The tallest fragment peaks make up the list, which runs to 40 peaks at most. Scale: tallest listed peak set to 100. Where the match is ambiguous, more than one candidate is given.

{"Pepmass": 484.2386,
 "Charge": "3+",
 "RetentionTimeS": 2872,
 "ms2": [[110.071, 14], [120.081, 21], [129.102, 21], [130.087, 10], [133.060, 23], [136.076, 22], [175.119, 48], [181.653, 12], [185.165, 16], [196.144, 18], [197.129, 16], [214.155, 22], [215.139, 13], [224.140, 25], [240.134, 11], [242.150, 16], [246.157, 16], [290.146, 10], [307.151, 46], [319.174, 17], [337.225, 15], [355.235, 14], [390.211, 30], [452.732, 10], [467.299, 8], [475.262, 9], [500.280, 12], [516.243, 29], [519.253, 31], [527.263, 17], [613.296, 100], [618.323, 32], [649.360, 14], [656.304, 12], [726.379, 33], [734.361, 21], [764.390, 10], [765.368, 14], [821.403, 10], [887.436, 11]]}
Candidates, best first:
1. IEKEWM(ox)VEASGR	secure
Modified residues: oxidation on M6
Monoisotopic mass: 1449.6922 Da
Mass error: +1.2 ppm
Bond coverage: 7 of 11
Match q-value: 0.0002
Protein's organism: Mycobacterium tuberculosis
Neutral mass: 1449.694 Da
Peaks accounted for: y1 = 175.119 | a2 = 215.139 | y3 = 319.174 | y4 = 390.211 | b4 = 500.280 | y5 = 519.253 | y6 = 618.323 | y7 = 765.368 | y8-CH4SO = 887.436
Likely co-fragmented peptide: QLLPPEDR (2+), giving b2 = 242.150 | y2 = 290.146 | b3 = 355.235 | y4 = 516.243 | y5 = 613.296 | y6 = 726.379

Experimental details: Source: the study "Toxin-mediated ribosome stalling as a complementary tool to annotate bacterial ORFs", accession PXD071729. Derived from Mycobacterium tuberculosis H37Rv. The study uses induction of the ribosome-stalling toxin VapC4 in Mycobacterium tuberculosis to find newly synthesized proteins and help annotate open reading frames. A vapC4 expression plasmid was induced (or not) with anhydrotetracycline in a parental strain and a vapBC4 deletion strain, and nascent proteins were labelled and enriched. Protease used: trypsin. Note that the instrument was Orbitrap Eclipse.